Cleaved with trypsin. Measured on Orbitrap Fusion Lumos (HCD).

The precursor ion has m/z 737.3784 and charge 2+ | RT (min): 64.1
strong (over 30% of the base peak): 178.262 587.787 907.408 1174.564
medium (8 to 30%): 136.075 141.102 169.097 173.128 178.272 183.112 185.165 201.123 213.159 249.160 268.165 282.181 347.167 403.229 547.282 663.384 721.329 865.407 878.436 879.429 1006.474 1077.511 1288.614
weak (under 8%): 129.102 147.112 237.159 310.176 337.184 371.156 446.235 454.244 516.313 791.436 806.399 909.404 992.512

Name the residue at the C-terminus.
Residue: aspartate (D).

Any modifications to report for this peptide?
Yes. Mods: propionamide on C8.

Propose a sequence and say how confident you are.
ISVPAVWC(pam)TVGRD [0.90]

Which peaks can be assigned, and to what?
141.102: PA-CO internal
169.097: PA internal
173.128: a2
183.112: b2-H2O
201.123: b2
268.165: VPA internal
282.181: b3-H2O
347.167: y3
446.235: y4
454.244: PAVW internal
547.282: y5
587.787: y10 2+
721.329: y6
907.408: y7
1006.474: y8
1077.511: y9
1174.564: y10